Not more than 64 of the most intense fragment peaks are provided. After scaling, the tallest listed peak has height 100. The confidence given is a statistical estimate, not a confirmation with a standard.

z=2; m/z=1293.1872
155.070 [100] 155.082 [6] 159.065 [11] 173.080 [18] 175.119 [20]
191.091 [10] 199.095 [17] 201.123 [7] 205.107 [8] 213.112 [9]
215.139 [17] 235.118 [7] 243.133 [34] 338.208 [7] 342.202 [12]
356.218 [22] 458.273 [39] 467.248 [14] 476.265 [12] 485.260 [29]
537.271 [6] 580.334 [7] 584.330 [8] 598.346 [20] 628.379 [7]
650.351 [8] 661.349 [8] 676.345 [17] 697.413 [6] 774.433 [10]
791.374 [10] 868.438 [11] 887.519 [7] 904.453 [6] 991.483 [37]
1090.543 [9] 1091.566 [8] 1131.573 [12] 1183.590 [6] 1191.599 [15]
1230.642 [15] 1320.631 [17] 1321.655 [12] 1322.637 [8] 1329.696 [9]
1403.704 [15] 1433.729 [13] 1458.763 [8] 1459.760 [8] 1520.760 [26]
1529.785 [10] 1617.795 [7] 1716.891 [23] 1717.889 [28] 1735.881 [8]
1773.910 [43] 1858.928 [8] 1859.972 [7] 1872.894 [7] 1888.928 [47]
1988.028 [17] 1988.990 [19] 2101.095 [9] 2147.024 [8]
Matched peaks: 175.119 -> y1 +R | 476.265 -> y4 +GMI | 676.345 -> y6 +AE | 791.374 -> y7 +D | 904.453 -> y8 +L | 991.483 -> y9 +S | 1090.543 -> y10 +V | 1191.599 -> y11 +T | 1320.631 -> y12 +E | 1433.729 -> y13 +L | 1520.760 -> y14 +S | 1716.891 -> y16 +PV | 1773.910 -> y17 +G | 1888.928 -> y18 +D | 2101.095 -> y20 +LV | 243.133 -> b2 +EI | 356.218 -> b3 +L | 485.260 -> b4 +E | 598.346 -> b5 +L | 697.413 -> b6 +V | 338.208 -> b3-18 | 467.248 -> b4-18 | 580.334 -> b5-18 | 215.139 -> a2 | 155.082 -> internal GP | 201.123 -> internal SL | 342.202 -> internal ELV | 1717.889 -> y16 M+1
Top candidate: EILELVDGPVSLETVSLDAEGMIR
Estimated confidence: 90%
Next best: none
PTMs: none | Formula: C112H189N27O40S | Error: +11.3 ppm | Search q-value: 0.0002 | Source protein: Probable transaldolase (tal, O66520) | Protein's organism: Aquifex aeolicus | Measured neutral mass: 2584.360 Da | Order not fixed by the main ion series: E1-I2, P9-V10, A19-E20, G21-I23

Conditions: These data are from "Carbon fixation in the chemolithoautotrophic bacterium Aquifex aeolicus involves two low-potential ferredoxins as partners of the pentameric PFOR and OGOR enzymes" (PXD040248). Sampled organism(s): Aquifex aeolicus. Shotgun proteomic profiling of the chemolithoautotrophic hyperthermophile Aquifex aeolicus grown on hydrogen, thiosulfate and CO2, to check which carbon fixation enzymes (reverse TCA cycle, putative Wood-Ljungdahl-like pathway) are produced. These two runs are duplicate total-protein extracts prepared with the S-Trap method; there is no experimental contrast. The sample: strain: VF5; material: cells; medium: SME mineral medium with thiosulfate under H2/CO2; time: late exponential phase; extract: total protein extract (5% SDS), S-Trap digestion. Proteins were proteolysed with trypsin. Fragmentation was carried out by HCD, with Q Exactive as the instrument.